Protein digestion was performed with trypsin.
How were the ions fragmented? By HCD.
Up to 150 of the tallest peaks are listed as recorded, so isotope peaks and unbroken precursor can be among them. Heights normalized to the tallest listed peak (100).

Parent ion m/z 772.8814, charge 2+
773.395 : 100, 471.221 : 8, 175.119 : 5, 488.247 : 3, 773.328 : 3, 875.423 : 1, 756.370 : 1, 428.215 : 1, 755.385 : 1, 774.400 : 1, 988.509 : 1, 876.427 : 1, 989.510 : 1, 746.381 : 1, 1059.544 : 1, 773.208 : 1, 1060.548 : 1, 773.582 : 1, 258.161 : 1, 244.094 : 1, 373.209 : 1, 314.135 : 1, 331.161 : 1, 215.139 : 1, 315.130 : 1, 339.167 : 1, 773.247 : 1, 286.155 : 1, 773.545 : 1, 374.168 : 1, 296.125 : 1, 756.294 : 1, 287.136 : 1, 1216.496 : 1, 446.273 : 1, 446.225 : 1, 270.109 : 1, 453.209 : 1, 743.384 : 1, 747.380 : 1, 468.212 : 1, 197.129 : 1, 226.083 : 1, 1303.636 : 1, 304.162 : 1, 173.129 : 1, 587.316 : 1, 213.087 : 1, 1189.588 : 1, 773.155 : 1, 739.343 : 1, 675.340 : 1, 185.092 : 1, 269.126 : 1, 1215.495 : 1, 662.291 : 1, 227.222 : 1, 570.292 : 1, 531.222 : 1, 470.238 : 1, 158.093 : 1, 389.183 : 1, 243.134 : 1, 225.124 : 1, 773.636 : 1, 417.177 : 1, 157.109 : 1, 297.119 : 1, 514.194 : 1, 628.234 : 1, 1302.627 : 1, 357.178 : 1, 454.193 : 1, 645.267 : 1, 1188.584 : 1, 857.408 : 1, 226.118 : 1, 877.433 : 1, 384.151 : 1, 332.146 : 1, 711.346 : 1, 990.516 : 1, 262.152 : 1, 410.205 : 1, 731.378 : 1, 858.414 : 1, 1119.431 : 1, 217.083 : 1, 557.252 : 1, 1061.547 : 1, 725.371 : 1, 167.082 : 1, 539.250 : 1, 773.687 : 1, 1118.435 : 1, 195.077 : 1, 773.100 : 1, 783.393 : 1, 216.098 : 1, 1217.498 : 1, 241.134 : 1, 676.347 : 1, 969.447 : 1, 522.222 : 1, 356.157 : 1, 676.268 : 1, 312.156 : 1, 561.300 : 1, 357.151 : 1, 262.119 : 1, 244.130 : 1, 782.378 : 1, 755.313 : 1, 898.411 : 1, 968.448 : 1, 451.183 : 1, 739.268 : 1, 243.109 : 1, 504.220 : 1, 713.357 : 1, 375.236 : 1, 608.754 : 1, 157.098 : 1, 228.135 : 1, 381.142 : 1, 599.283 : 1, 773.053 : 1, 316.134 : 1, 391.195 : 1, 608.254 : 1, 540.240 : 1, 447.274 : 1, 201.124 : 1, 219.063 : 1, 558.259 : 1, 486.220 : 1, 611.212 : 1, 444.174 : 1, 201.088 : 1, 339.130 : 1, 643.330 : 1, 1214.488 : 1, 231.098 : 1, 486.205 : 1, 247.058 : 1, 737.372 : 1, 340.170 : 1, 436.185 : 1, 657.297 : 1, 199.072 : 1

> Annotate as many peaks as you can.
y1 +R 175.119
y2 +S 262.152
y3 +L 375.236
y4 +A 446.273
y5 +D 561.300
y6 +N 675.340
y7 +A 746.381
y8 +E 875.423
y9 +I 988.509
y10 +A 1059.544
y11 +E 1188.584
y12 +N 1302.627
b2 +EL 243.134
b3 +N 357.178
b4 +E 486.220
b5 +A 557.252
y1-H2O 157.109
y1-NH3 158.093
y8-H2O 857.408
b2-H2O 225.124
b3-H2O 339.167
b4-H2O 468.212
b5-H2O 539.250
a2 215.139
int(NEA-H2O) 297.119
int(NEA) 315.130
int(LNEA) 428.215
int(NEA) isotope 316.134
b3-H2O isotope 340.170
y4 isotope 447.274
b5 isotope 558.259
y6 isotope 676.347
y7 isotope 747.380
y8-H2O isotope 858.414
y8 isotope 876.427
y8 2nd isotope 877.433
y9 isotope 989.510
y9 2nd isotope 990.516
y10 isotope 1060.548
y10 2nd isotope 1061.547
y11 isotope 1189.588
y12 isotope 1303.636

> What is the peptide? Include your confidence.
ELNEAIEANDALSR
Posterior probability: 0.99

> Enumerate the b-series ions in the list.
b2, b3, b4 and b5.

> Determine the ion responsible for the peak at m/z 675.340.
That's y6 at m/z 675.340, in other words the last 6 residues (NDALSR), charge 1+.